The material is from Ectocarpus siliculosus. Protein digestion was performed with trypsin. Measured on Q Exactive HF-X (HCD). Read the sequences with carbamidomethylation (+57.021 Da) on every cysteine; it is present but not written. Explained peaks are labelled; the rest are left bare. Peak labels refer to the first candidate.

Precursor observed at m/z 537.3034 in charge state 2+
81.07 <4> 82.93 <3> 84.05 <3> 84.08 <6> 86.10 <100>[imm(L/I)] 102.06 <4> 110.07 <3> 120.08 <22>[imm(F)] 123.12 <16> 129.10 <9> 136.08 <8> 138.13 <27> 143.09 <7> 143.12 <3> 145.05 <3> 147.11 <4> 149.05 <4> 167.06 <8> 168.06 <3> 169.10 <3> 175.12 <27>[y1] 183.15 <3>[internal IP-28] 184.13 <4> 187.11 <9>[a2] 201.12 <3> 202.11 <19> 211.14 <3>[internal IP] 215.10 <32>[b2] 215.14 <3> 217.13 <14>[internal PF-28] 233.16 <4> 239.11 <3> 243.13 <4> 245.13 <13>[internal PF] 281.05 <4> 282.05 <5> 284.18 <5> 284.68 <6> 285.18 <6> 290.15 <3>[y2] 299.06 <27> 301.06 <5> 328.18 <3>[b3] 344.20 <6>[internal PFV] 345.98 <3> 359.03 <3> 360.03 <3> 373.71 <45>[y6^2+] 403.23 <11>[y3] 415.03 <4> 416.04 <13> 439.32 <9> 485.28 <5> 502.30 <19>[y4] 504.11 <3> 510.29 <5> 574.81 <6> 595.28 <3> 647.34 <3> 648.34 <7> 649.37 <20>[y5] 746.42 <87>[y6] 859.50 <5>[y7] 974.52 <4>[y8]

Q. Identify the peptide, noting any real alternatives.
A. VDIPFVIDR
Conf.: 99%

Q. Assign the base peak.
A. What appears at m/z 86.10 is imm(L/I), namely the immonium ion of leucine or isoleucine.

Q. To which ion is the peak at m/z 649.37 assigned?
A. m/z 649.37 is y5: the last 5 residues (FVIDR), charge 1+.

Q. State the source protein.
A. Uncharacterized protein (Esi_0357_0021, D7FZ85), residues 23 to 31.

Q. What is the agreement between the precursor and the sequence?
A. The deviation from the calculated m/z of 537.3031 is +0.5 ppm.